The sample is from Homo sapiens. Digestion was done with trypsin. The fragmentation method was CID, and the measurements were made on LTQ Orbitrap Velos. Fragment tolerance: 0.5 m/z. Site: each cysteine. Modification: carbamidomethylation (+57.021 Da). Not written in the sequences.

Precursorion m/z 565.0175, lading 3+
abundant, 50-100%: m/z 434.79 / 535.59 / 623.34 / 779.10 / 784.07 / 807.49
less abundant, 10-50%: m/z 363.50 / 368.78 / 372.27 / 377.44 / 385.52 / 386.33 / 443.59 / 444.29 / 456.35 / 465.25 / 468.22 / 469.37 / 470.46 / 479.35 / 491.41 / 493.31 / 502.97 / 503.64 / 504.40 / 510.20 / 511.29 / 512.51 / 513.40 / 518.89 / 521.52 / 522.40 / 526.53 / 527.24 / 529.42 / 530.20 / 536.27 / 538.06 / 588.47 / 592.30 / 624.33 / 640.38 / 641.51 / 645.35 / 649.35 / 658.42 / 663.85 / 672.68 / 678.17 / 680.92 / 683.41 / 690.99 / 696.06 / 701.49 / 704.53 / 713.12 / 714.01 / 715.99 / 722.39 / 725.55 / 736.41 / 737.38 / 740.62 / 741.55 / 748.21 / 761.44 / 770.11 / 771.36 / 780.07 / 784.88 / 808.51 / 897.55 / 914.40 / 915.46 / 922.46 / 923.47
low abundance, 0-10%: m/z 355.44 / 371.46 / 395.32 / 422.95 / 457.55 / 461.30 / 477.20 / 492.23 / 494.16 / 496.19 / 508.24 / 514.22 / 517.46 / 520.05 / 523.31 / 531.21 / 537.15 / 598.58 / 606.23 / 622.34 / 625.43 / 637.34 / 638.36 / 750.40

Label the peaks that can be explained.
b7-H2O^2+ (434.79), b7^2+ (443.59), b8^2+ (479.35), y4 (510.20), y4 iso1 (511.29), b9^2+ (535.59), b10^2+ (592.30), y5 (623.34), y5 iso1 (624.33), b5-H2O or b11-H2O^2+ (640.38), b11^2+ (649.35), b5 (658.42), y12^2+ (722.39), y6 (736.41), y6 iso1 (737.38), y13^2+ (779.10), y7 (807.49), y7 iso1 (808.51), y8 (922.46), y8 iso1 (923.47)

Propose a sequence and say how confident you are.
K[Label:13C(6)15N(2)]LR[Label:13C(6)15N(4)]QNLDALLNQLK[Label:13C(6)15N(2)]
Estimated confidence: 0.99

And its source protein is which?
Cytoplasmic dynein 1 heavy chain 1 (DYNC1H1, Q14204), residues 1358 to 1371.

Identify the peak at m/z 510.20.
The peak at m/z 510.20 is assigned to y4, which represents the last 4 residues (NQLK), charge 1+.

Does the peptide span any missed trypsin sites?
There are none.